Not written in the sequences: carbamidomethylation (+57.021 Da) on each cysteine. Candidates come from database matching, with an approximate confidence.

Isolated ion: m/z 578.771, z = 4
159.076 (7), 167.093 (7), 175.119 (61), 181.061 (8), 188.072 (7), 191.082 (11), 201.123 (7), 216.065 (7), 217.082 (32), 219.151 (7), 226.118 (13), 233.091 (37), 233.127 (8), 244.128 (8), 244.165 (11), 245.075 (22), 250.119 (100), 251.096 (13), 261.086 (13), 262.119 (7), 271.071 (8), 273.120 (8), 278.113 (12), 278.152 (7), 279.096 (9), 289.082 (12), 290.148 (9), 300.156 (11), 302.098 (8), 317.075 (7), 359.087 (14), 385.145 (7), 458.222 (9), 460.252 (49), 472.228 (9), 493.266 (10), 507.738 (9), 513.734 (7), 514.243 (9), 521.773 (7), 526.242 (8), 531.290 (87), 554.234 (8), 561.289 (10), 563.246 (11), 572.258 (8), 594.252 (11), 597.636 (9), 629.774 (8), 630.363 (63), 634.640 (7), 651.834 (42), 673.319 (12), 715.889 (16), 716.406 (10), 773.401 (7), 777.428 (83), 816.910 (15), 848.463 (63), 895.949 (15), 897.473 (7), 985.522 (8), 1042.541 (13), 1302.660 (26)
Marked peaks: 250.119 a2; 531.290 y5; 777.428 y7; 630.363 y6; 848.463 y8; 175.119 y1; 460.252 y4; 651.834 y12++; 217.082 internal-DE-CO; 1302.660 y12; 245.075 internal-DE; 715.889 y13++; 816.910 y15++; 895.949 y17++; 1042.541 y10; 261.086 b2-NH3; 278.113 b2; 493.266 y9++; 279.096 internal-YD; 597.636 y17+++; 290.148 y2; 273.120 y2-NH3; 526.242 internal-PYGHA; 985.522 y9; 554.234 b10++; 302.098 internal-DEG; 244.128 internal-DK; 773.401 y14++; 521.773 y10++; 159.076 internal-GT
Putative IDs:
* NYDEGTSDKPYGHAFVAGIDR, 99%
Monoisotopic mass: 2311.0505 Da
Bonds covered: 16 of 20
Protein: 60S ribosomal protein L27 (RpL27, Q5UAR2)
Protein positions: 28-48
Species: Bombyx mori

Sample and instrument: Taxon: Bombyx mori. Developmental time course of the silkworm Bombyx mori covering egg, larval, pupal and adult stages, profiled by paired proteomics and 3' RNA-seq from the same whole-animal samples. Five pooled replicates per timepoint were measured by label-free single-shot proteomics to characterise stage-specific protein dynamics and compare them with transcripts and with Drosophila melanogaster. The sample: material: whole animal; time: egg, freshly laid (white); stage: egg. Proteins were digested with trypsin. How were the spectra acquired? On Orbitrap Exploris 480, using HCD.